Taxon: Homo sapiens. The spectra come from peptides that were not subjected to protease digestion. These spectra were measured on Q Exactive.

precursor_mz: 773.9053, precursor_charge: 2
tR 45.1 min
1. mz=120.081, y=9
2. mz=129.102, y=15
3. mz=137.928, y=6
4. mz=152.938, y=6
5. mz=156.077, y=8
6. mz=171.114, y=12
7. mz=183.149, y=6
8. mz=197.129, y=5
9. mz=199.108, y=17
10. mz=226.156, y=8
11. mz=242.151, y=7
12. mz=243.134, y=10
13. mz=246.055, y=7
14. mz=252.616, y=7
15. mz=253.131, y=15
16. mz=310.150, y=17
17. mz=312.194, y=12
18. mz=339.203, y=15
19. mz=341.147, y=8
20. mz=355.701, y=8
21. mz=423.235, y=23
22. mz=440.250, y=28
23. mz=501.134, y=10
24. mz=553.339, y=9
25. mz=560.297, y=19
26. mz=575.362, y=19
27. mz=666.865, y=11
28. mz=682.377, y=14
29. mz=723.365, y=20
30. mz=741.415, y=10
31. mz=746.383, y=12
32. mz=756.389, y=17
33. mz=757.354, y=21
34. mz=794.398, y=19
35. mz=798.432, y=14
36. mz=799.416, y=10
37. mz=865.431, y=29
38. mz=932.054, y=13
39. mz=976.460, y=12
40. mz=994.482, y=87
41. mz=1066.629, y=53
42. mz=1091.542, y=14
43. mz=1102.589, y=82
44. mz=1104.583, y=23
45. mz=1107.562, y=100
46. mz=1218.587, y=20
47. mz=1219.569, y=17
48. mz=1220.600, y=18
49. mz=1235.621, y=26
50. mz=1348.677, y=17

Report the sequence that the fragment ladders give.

The precursor sits at m/z 773.9053 with charge 2+, so the neutral mass is 1545.796 Da.

With water plus a proton (19.018) as the starting point, the y ladder from the C-terminus reads:
y1 156.077: +137.059 = H
y2 253.131: +97.054 = P
y3 310.150: +57.019 = G
y4 423.235: +113.085 = L/I
y5 560.297: +137.062 = H
y6 723.365: +163.068 = Y
y7 794.398: +71.033 = A
y8 865.431: +71.033 = A
y9 994.482: +129.051 = E
y10 1107.562: +113.080 = L/I
y11 1235.621: +128.059 = Q
Mass difference, last y ion to MH+: 311.18 = a stretch of undetermined residues

The b ions, taken from the N-terminus, build up from a proton (1.007):
b2 199.108: +198.101 = a gap consistent with P + T
b3 312.194: +113.086 = L/I
b4 440.250: +128.056 = Q
b5 553.339: +113.089 = L/I
b6 682.377: +129.038 = E

That gives (198.101 Da)LQLEAAYHLGPH; these steps do not settle the rest. Read L as L or I.

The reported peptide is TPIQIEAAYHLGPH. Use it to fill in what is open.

- TP: calculated 198.100, observed 198.101
Its calculated mass is 1545.794 Da, and the precursor gives 1545.796.

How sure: very strong
Labelled peaks: 1107.56 is y(10) | 994.48 is y(9) | 865.43 is y(8) | 440.25 is b(4) | 1235.62 is y(11) | 423.24 is y(4) | 1218.59 is y(11)-17 | 723.37 is y(6) | 794.40 is y(7) | 560.30 is y(5) | 199.11 is b(2) | 310.15 is y(3) | 1348.68 is y(12) | 339.20 is PIQ internal | 253.13 is y(2) | 682.38 is b(6) | 312.19 is b(3) | 976.46 is y(9)-18 | 171.11 is a(2) | 243.13 is IE internal | 553.34 is b(5) | 156.08 is y(1) | 242.15 is IQ internal